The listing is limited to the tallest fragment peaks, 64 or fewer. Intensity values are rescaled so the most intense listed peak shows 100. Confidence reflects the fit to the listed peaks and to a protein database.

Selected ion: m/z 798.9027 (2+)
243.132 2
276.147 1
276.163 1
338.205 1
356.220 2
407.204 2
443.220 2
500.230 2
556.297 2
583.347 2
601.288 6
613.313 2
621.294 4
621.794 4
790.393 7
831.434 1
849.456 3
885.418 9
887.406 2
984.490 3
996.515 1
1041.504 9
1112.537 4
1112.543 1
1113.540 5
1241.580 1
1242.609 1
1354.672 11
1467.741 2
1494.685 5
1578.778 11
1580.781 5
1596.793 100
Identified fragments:
243.132,b(2)
276.163,y(2)
338.205,b(3)-H2O
356.220,b(3)
407.204,y(3)
556.297,b(5)
601.288,y(5)
613.313,b(6)
621.294,y(11)++
621.794,y(11)++ isotope
790.393,parent-NH3++
831.434,b(8)-H2O
849.456,b(8)
885.418,y(7)
984.490,y(8)
996.515,b(9)
1041.504,y(9)
1112.543,y(10)
1241.580,y(11)
1354.672,y(12)
1467.741,y(13)
1596.793,parent
Sequences that fit:
  ELLEAGVHFGHMTR (0.99)
PTMs: none | Molecular formula: C70H109N21O20S | Calculated mass: 1595.7878 Da | Intensity explained: 82% | Bonds covered: 11 of 13 | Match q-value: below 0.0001 | Source protein: Small ribosomal subunit protein uS2 (rpsB, A5FJG9) | Position in protein: 9-22 | Observed mass: 1595.791 Da | Order not shown by the fragments: G10-H11, T13-R14

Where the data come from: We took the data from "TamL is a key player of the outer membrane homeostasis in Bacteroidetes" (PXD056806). Biological source: Flavobacterium johnsoniae. Conditions of this sample: medium: CYE medium. Protease for the digest: trypsin. Instrument of acquisition: timsTOF Pro.